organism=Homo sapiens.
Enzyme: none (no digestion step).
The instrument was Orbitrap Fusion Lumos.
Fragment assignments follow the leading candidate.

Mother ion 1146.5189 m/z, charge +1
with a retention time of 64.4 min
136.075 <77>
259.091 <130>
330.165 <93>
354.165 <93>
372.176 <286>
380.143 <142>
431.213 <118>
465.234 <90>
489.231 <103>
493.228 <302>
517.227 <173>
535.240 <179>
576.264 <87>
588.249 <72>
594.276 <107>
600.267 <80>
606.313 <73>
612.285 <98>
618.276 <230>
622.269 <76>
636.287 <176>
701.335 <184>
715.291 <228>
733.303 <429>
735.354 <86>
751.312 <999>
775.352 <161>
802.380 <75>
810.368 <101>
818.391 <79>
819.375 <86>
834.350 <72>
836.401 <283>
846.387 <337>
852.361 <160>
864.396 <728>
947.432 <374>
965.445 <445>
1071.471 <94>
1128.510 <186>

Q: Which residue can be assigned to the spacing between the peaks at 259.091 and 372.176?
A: The distance between the peaks is 113.085, which fits the residue mass of leucine or isoleucine (L/I), 113.084.

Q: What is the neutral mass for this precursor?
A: The expression (m/z − 1.00728) × 1 evaluates to 1145.512 Da.

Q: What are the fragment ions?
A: 612.285 -> y5 | 775.352 -> y6 +Y | 259.091 -> b2 +EE | 372.176 -> b3 +I | 535.240 -> b4 +Y | 636.287 -> b5 +T | 751.312 -> b6 +D | 864.396 -> b7 +I | 965.445 -> b8 +T | 493.228 -> y4-H2O | 594.276 -> y5-H2O | 517.227 -> b4-H2O | 618.276 -> b5-H2O | 733.303 -> b6-H2O | 846.387 -> b7-H2O | 947.432 -> b8-H2O | 836.401 -> a7 | 1128.510 -> precursor-H2O | 330.165 -> int TDI | 380.143 -> int YTD | 431.213 -> int TDIT | 136.075 -> imm Y

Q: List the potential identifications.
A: {"EEIYTDITY": 0.99}

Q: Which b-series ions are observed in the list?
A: b2, b3, b4, b5, b6, b7 and b8.

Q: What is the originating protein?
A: Neuronal acetylcholine receptor subunit alpha-6 (CHRNA6, Q15825), residues 224 to 232.

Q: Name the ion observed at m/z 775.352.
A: m/z 775.352 is identified as y6, representing the last 6 residues (YTDITY), charge 1+.